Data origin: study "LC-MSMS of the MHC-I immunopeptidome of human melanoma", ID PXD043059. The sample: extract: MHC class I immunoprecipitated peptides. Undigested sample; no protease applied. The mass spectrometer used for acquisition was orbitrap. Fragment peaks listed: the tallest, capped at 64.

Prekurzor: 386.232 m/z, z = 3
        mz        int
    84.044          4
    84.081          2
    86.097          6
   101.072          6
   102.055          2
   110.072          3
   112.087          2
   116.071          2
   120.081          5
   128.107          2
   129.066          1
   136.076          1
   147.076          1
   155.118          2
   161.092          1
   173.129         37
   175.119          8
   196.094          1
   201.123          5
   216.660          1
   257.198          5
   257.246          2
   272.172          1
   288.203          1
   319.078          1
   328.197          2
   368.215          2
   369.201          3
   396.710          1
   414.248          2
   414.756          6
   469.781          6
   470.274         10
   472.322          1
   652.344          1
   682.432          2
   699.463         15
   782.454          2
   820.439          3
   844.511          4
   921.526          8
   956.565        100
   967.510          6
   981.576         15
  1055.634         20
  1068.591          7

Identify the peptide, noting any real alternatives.
TVQEARALLR (prob. 0.99)

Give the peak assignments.
imm(E-H2O) (84.044); imm(L/I) (86.097); imm(Q) (101.072); imm(E) (102.055); imm(R-NH3) (112.087); a2 (173.129); y1 (175.119); b2 (201.123); y2 (288.203); y7^2 (414.756); y8-H2O^2 (469.781); y8-NH3^2 (470.274); y4 (472.322); y6-NH3 (682.432); y6 (699.463); y8 (956.565); y9 (1055.634)

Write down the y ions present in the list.
y1, y2, y4, y6, y7, y8 and y9.

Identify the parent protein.
EKC/KEOPS complex subunit TP53RK (TP53RK, Q96S44), residues 81 to 90.